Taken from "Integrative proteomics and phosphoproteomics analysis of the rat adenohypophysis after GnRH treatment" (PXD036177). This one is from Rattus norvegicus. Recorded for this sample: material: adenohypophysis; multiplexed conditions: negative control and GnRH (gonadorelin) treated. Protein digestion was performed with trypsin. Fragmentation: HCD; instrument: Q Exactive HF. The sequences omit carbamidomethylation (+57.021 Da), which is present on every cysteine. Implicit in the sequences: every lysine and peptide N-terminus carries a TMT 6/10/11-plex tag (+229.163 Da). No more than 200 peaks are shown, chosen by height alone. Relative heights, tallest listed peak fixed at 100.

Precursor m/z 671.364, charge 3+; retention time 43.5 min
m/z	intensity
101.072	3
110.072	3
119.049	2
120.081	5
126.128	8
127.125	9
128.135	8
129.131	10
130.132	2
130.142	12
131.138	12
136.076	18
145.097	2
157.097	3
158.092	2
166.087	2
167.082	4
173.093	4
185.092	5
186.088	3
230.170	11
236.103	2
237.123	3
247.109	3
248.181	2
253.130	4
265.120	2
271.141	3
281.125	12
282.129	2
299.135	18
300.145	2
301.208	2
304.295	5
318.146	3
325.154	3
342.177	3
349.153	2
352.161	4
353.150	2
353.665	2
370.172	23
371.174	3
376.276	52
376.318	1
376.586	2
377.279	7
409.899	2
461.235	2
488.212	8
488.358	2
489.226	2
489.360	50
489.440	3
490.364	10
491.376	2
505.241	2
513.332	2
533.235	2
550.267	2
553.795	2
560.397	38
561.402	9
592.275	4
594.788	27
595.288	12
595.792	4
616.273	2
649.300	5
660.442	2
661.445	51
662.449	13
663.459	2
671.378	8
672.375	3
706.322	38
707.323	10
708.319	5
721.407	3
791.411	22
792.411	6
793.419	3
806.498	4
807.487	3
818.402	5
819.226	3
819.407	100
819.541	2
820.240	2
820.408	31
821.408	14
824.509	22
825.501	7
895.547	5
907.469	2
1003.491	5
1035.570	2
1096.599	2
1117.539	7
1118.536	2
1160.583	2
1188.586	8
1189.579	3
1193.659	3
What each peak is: 376.276 [y(1) +K] | 489.360 [y(2) +I] | 560.397 [y(3) +A] | 661.445 [y(4) +T] | 824.509 [y(5) +Y] | 895.547 [y(6) +A] | 301.208 [b(1) +A] | 461.235 [b(2) +C] | 592.275 [b(3) +M] | 649.300 [b(4) +G] | 706.322 [b(5) +G] | 819.407 [b(6) +L] | 1003.491 [b(8) +PS] | 1117.539 [b(9) +N] | 806.498 [y(5)-H2O] | 807.487 [y(5)-NH3] | 791.411 [a(6)] | 145.097 [internal-TA-CO] | 157.097 [internal-PS-CO] | 158.092 [internal-NA-CO] | 167.082 [internal-PS-H2O] | 173.093 [internal-TA] | 185.092 [internal-PS] | 186.088 [internal-NA] | 237.123 [internal-YT-CO] | 247.109 [internal-YT-H2O] | 265.120 [internal-YT] | 281.125 [internal-PSN-H2O] | 299.135 [internal-PSN] | 349.153 [internal-NAY] | 370.172 [internal-PSNA] | 533.235 [internal-PSNAY] | 136.076 [imm Y] | 230.170 [cleaved tag] | 126.128 [reporter ion] | 127.125 [reporter ion] | 128.135 [reporter ion] | 129.131 [reporter ion] | 130.132 [reporter ion] | 130.142 [reporter ion] | 131.138 [reporter ion] | 282.129 [internal-PSN-H2O M+1] | 371.174 [internal-PSNA M+1] | 377.279 [y(1) M+1] | 490.364 [y(2) M+1] | 561.402 [y(3) M+1] | 662.449 [y(4) M+1] | 707.323 [b(5) M+1] | 792.411 [a(6) M+1] | 793.419 [a(6) M+2] | 820.408 [b(6) M+1] | 821.408 [b(6) M+2] | 1118.536 [b(9) M+1]
Proposed sequence: ACMGGLPSNAYTAIK - almost certain
PTMs: only the fixed ones
Elemental formula: C82[13C]8H148N20[15N]2O25S2
Calculated monoisotopic mass: 2011.0636 Da
Bond coverage: 13 of 14
Source protein: Cathepsin F (Ctsf, Q499S6)
Residues: 310-324
Organism: Rattus norvegicus